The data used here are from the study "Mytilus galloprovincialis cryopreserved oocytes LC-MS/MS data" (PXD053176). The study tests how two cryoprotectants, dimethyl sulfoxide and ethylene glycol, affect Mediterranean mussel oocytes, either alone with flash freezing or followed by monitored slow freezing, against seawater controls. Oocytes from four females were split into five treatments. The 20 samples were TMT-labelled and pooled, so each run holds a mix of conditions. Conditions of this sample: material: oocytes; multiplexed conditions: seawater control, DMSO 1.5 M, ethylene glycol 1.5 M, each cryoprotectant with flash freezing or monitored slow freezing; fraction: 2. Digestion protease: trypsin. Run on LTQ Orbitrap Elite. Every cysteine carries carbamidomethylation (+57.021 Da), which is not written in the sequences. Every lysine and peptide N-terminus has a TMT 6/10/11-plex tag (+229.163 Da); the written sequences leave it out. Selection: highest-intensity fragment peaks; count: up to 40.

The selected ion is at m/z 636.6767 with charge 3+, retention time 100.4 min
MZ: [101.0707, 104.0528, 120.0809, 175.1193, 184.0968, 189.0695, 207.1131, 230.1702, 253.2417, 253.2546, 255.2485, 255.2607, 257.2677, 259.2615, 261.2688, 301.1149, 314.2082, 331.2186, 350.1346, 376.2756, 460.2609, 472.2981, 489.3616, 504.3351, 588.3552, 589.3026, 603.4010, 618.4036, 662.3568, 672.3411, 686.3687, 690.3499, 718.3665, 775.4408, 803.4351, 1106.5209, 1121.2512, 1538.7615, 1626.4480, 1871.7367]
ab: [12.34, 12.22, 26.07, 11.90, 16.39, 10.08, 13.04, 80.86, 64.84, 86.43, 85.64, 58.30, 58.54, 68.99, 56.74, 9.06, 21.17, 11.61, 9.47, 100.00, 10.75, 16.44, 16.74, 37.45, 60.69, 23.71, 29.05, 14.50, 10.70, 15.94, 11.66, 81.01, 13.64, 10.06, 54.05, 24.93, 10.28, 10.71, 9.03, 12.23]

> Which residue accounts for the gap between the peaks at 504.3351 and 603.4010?
Peak-to-peak difference 99.0659; matches valine (V), residue mass 99.0684.

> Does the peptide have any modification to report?
No modification to report.

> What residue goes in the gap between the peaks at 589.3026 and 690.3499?
Measured gap 101.0473 versus residue mass 101.0477: a match to threonine (T).

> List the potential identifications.
TEETIMGDQAVQK
Confidence: confident, 99%
Also possible: none

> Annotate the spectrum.
376.2756 y1
690.3499 b4
230.1702 intact tag
803.4351 b5
504.3351 y2
603.4010 y3
1106.5209 b8
589.3026 b3
672.3411 b4-H2O
101.0707 Q immonium
104.0528 M immonium
331.2186 b1
460.2609 b2
662.3568 a4
775.4408 a5
301.1149 int(GDQ)

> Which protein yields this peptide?
Small subunit ribosomal protein S7 (MGAL_10B003314, A0A8B6E118), residues 68 to 80.

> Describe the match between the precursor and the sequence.
Using the theoretical m/z of 636.6765, one obtains an error of +0.4 ppm.